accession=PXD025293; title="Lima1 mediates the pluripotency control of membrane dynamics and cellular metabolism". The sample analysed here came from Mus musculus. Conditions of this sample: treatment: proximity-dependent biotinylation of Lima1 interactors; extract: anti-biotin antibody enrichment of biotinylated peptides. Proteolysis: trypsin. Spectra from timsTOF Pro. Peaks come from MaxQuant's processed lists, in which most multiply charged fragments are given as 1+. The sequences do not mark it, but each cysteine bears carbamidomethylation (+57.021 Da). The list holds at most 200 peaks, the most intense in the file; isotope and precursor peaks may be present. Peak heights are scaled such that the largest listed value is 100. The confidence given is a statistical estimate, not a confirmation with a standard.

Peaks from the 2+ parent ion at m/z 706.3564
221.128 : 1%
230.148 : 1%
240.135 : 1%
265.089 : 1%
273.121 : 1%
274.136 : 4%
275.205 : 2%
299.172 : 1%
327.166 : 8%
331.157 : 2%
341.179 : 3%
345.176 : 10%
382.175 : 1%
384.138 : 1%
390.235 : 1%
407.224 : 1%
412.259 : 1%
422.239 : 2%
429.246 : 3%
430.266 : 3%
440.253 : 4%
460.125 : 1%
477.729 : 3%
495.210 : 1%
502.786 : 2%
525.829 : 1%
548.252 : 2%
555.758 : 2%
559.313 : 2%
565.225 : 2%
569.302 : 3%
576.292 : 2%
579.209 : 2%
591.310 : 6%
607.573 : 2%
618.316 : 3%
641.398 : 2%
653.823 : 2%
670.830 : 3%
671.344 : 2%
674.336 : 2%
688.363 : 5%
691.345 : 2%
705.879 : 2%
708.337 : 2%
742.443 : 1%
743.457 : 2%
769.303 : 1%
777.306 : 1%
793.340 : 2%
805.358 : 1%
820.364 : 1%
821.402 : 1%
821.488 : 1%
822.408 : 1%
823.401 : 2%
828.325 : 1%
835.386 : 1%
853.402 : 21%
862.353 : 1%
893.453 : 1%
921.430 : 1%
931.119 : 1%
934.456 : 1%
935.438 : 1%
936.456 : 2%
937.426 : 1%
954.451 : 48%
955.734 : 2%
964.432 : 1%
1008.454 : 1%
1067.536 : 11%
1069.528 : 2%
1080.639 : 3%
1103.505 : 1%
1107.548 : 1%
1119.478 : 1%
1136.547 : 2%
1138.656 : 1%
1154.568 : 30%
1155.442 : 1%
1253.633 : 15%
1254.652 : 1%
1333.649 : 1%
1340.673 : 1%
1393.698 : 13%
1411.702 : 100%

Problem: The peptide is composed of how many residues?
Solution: Residue count: 13.

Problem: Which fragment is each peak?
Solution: 275.205 = y2; 390.235 = y3; 591.310 = y5; 853.402 = y7; 954.451 = y8; 477.729 = y8²⁺; 1067.536 = y9; 1154.568 = y10; 1253.633 = y11; 1340.673 = y12; 670.830 = y12²⁺; 345.176 = b4; 559.313 = b6; 821.402 = b8; 935.438 = b9; 835.386 = y7-H2O; 937.426 = y8-NH3; 1136.547 = y10-H2O; 618.316 = y11-H2O²⁺; 240.135 = b3-H2O; 327.166 = b4-H2O; 440.253 = b5-H2O; 688.363 = b7-H2O; 230.148 = a3; 1411.702 = precursor; 822.408 = b8 13C

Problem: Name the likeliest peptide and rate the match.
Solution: ASVSITFDNSDKK
ID confidence: confident, 99%

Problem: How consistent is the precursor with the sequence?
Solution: The calculated m/z is 706.3568, so the error is -0.6 ppm.

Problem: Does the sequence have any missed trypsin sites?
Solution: The sequence shows 1: after K12.

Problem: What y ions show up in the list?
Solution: y2, y3, y5, y7, y8, y9, y10, y11 and y12.